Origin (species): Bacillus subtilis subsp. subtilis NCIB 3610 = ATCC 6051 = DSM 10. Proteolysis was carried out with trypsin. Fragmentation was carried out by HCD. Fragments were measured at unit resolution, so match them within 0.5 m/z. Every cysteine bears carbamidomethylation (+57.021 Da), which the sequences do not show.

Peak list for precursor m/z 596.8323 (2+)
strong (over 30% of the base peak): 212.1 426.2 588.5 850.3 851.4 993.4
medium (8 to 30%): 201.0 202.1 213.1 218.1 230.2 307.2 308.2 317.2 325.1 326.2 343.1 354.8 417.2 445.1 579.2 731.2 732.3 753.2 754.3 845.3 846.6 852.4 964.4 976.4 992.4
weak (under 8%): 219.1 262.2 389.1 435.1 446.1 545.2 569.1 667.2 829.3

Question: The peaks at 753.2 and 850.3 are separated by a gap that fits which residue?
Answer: The residue matching the gap of 97.1 is proline (P), residue mass 97.1.

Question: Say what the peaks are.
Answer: 212.1 [b2-H2O] | 230.2 [b2] | 317.2 [y3] | 325.1 [b3-H2O] | 343.1 [b3] | 426.2 [y8^2] | 579.2 [y5] | 753.2 [y7] | 850.3 [y8]

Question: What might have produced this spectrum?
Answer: {"QTIPSSYVGLK": "99%"}

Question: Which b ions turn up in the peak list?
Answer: b2 and b3.

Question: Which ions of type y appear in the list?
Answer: y3, y5, y7 and y8.

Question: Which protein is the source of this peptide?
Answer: Response regulator aspartate phosphatase A (rapA, Q00828), residues 5 to 15.

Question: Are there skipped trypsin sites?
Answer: No missed cleavages.